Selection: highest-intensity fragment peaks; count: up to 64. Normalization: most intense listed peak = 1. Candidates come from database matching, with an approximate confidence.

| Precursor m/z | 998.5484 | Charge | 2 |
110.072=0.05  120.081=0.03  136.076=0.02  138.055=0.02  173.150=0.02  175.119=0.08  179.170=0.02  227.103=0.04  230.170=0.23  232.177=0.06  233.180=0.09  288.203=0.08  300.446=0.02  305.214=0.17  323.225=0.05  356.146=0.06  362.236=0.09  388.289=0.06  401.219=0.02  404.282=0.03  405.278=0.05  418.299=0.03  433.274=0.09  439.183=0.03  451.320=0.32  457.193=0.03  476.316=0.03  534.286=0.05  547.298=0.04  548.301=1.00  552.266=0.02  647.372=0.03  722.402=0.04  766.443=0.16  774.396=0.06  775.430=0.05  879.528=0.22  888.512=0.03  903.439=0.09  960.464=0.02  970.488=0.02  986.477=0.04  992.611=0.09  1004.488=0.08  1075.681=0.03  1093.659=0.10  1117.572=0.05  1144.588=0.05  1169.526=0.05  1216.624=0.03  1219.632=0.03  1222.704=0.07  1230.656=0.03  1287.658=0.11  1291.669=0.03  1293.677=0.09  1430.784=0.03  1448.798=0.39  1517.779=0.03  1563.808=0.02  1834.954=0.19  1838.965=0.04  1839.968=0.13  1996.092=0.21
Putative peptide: (tmtpro)-GADPEETILN(-nh3)AFK(tmtpro) (0.70)
Neutral mass: 1995.082 Da
What each peak is: 451.320 -> y1+, 766.443 -> y4+, 879.528 -> y5+, 992.611 -> y6+, 1093.659 -> y7+, 1222.704 -> y8+, 1448.798 -> y10+, 362.236 -> b1+, 433.274 -> b2+, 548.301 -> b3+, 774.396 -> b5+, 903.439 -> b6+, 1004.488 -> b7+, 1117.572 -> b8+, 1230.656 -> b9+, 1430.784 -> y10-H2O+, 986.477 -> b7-H2O+, 405.278 -> a2+, 1996.092 -> prec+, 227.103 -> int. PE, 356.146 -> int. PEE, 457.193 -> int. PEET, 120.081 -> imm F, 305.214 -> intact tag

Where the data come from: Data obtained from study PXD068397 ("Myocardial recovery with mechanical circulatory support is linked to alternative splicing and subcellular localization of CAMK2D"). The biological source of the sample is Homo sapiens. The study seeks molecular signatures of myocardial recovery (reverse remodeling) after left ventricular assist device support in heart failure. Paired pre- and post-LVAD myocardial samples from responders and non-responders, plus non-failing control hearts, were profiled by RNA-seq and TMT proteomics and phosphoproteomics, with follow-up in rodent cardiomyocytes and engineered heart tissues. Proteins were proteolysed with trypsin. Run on Q Exactive HF-X. Fragment peaks have been charge-reduced to 1+ wherever their charge could be determined.